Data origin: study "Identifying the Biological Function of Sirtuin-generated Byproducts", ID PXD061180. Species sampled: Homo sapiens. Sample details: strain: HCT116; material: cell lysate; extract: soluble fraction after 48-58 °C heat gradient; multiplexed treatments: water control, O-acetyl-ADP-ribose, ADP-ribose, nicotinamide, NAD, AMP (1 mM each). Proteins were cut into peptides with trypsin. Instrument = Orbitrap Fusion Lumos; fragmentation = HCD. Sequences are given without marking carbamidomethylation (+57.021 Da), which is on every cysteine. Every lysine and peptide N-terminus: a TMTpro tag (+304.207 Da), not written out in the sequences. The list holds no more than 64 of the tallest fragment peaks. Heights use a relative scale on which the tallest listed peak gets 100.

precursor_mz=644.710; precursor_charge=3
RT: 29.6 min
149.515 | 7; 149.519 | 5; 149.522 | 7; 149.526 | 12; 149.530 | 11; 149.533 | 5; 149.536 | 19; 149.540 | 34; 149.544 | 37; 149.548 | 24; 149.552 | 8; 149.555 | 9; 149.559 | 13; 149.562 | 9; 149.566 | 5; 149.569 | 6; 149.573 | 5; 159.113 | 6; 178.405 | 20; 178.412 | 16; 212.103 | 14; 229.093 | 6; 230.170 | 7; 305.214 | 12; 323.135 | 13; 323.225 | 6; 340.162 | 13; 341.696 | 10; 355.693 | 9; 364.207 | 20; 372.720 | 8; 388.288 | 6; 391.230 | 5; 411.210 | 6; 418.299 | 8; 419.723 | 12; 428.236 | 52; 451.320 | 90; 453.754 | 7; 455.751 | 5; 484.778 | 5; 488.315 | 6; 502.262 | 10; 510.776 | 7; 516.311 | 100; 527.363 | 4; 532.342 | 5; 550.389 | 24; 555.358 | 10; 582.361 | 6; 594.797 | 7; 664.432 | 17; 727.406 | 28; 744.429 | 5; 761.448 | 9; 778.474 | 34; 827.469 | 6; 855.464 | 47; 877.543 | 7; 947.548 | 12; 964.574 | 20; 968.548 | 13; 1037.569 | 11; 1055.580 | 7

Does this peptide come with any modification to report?
The answer is no.

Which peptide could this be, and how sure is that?
PNPNQISVNNVK (prob. 99%)

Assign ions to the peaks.
451.320 y1
550.389 y2
664.432 y3
778.474 y4
877.543 y5
964.574 y6
516.311 b2
727.406 b4
855.464 b5
968.548 b6
1055.580 b7
761.448 y4-NH3
947.548 y6-NH3
1037.569 b7-H2O
488.315 a2
827.469 a5
212.103 int NP
229.093 int NN
340.162 int PNQ
305.214 cleaved tag

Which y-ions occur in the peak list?
y1, y2, y3, y4, y5 and y6.